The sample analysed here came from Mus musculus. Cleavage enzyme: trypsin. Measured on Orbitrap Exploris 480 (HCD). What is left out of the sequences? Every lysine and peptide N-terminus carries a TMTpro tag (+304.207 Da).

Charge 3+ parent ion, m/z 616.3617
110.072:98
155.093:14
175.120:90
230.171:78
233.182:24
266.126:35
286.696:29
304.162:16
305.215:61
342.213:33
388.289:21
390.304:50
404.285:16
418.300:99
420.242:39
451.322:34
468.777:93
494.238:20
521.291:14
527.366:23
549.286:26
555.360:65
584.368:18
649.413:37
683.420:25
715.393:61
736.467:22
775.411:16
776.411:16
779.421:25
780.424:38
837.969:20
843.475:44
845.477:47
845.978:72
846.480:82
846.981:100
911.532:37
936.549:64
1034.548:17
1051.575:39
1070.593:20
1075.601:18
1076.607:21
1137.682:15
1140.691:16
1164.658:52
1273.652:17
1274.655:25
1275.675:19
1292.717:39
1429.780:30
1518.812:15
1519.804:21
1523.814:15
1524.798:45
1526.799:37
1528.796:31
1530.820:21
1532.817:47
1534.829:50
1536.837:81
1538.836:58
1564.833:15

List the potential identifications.
- LHQLDAEKER: 0.99

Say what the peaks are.
H immonium 110.072, y1+ 175.120, y2+ 304.162, intact tag 305.215, b3++ 342.213, a1+ 390.304, b1+ 418.300, y5++ 468.777, int HQLD 494.238, a2+ 527.366, b2+ 555.360, b3+ 683.420, y9++ 715.393, y3+ 736.467, b5+ 911.532, y5+ 936.549, y6-NH3+ 1034.548, y6+ 1051.575, y7+ 1164.658, y8+ 1292.717, y9+ 1429.780

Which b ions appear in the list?
b1, b2, b3 and b5.

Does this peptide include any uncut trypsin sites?
Yes; the enzyme missed 1, after K8.

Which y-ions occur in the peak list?
y1, y2, y3, y5, y6, y7, y8 and y9.